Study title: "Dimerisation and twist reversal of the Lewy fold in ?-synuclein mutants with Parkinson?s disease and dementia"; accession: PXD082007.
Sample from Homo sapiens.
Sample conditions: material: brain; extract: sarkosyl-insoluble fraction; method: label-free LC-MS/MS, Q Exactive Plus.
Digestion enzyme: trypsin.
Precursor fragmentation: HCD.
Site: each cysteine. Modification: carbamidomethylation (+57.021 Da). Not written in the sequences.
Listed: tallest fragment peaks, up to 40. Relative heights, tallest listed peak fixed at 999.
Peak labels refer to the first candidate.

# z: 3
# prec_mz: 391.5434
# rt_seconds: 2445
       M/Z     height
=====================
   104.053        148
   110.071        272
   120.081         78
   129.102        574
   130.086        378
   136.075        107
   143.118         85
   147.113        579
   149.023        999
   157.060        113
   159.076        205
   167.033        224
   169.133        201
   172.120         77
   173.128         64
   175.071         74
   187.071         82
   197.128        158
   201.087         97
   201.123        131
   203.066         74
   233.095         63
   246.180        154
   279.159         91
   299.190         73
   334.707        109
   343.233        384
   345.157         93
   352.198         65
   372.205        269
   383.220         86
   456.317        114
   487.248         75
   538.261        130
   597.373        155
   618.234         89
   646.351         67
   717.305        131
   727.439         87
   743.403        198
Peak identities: 129.102: y1-H2O | 130.086: y1-NH3 | 147.113: y1 | 172.120: y3++ | 175.071: a2 | 203.066: b2 | 246.180: y2 | 343.233: y3 | 456.317: y4 | 618.234: b6 | 717.305: b7 | 727.439: y7
Likeliest peptide: SDDKDGVLPVK
Chance of being right: 0.99
Mods: none
Elemental formula: C50H85N13O19
Monoisotopic mass: 1171.6085 Da
Precursor error: -0.1 ppm
Matched intensity: 38%
Bonds covered: 7 of 10
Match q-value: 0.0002
Taxon: Homo sapiens
Termini: one end was not made by the enzyme
Order not fixed by the main ion series: S1-D2, D3-K4, D5-G6